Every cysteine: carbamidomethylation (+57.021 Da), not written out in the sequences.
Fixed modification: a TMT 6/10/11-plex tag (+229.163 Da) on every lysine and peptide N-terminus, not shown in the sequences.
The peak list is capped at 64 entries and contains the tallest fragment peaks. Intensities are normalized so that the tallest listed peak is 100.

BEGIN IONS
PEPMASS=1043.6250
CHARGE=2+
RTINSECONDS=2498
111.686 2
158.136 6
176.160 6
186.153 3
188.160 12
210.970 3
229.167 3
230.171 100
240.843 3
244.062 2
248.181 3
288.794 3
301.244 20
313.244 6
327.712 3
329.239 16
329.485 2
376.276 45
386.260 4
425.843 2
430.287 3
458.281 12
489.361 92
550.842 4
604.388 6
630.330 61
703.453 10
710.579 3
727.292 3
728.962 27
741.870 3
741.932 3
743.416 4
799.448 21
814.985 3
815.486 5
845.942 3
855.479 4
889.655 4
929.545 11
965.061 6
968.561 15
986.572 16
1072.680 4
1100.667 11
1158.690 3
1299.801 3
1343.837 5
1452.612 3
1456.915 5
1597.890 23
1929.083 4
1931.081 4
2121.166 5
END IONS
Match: VEGDIKGPEVDIK
Confidence in the match: about even, 50%
Close rivals: VEGDLKGPEVDIK, about even, 50%
Precursor neutral mass: 2085.235 Da
Assigned peaks (best match): 376.276 y1+ | 489.361 y2+ | 604.388 y3+ | 703.453 y4+ | 929.545 y6+ | 986.572 y7+ | 1343.837 y8+ | 1456.915 y9+ | 728.962 y9++ | 814.985 y11++ | 329.239 b1+ | 458.281 b2+ | 630.330 b4+ | 743.416 b5+ | 1100.667 b6+ | 550.842 b6++ | 741.932 b10++ | 1597.890 b11+ | 799.448 b11++ | 968.561 y7-H2O+ | 301.244 a1+ | 430.287 a2+ | 1072.680 a6+ | 230.171 whole tag | 815.486 y11++ isotope

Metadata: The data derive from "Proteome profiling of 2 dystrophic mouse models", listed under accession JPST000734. Derived from Mus musculus. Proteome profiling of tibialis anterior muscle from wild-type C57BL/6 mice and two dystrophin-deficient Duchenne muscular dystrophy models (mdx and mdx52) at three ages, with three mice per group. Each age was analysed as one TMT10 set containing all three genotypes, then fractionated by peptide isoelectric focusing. Sample conditions: strain: C57BL/6 background; material: tibialis anterior muscle; health: mixed: healthy and Duchenne muscular dystrophy models; time: 80 weeks of age; multiplexed genotypes: wild type, mdx, mdx52 (3 mice each); fraction: IEF fraction 38. Protein cleavage by trypsin. Mass spectrometer: Q Exactive. Fragmentation method: HCD.